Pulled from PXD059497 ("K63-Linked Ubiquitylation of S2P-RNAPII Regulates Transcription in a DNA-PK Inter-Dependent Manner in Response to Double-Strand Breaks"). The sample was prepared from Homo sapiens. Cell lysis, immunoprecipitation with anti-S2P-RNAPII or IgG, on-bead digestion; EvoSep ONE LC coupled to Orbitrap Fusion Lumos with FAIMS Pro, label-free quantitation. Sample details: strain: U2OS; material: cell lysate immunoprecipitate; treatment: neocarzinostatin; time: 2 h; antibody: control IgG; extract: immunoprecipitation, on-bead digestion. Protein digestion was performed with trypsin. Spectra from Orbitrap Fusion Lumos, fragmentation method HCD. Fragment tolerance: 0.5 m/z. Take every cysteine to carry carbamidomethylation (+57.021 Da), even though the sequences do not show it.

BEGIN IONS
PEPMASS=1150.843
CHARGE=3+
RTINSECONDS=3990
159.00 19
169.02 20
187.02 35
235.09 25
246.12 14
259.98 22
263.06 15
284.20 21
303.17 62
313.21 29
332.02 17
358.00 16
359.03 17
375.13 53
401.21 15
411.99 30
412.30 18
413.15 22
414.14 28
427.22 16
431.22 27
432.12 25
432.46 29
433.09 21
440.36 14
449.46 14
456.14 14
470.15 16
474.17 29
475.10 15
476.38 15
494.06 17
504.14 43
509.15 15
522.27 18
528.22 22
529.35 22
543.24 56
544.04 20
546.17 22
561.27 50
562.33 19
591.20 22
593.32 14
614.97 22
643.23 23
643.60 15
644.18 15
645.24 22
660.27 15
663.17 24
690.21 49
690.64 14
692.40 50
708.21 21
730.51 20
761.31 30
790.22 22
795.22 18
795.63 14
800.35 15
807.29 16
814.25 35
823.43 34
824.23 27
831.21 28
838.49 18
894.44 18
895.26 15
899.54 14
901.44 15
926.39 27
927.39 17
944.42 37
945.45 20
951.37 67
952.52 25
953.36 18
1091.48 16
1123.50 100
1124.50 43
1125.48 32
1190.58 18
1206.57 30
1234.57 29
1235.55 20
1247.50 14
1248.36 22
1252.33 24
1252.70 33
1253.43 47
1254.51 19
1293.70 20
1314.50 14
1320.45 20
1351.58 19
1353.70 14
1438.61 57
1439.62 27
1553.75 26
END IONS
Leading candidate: VSGDDFSVPSKNSESTLFDSVEGDGAMMEEGVK [almost certain]
Modifications: none | Elemental formula: C144H224N36O58S2 | Bonds covered: 19 of 32 | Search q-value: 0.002 | Protein: Transcription termination factor 1 (TTF1, Q15361) | Precursor neutral mass: 3449.507 Da | Order not fixed by the main ion series: V1-S2, G3-D4, P9-S13, E14-F18, G23-D24, V32-K33
Peak annotations:
mz,ion
169.02,b2-H2O
187.02,b2
246.12,y2
303.17,y3
359.03,b4
412.30,y7++
414.14,y4-H2O
456.14,b5-H2O
474.17,b5
476.38,y9++
561.27,y5
562.33,y5 iso1
690.21,b7-H2O
692.40,y6
708.21,b7
807.29,b8
823.43,y7
894.44,y8
944.42,y27+++
951.37,y9
952.52,y9 iso1
1123.50,y11
1124.50,y11 iso1
1234.57,y12-H2O
1235.55,y12-H2O iso1
1252.70,y12
1314.50,b26++
1320.45,b13
1351.58,y13
1438.61,y14
1439.62,y14 iso1
1553.75,y15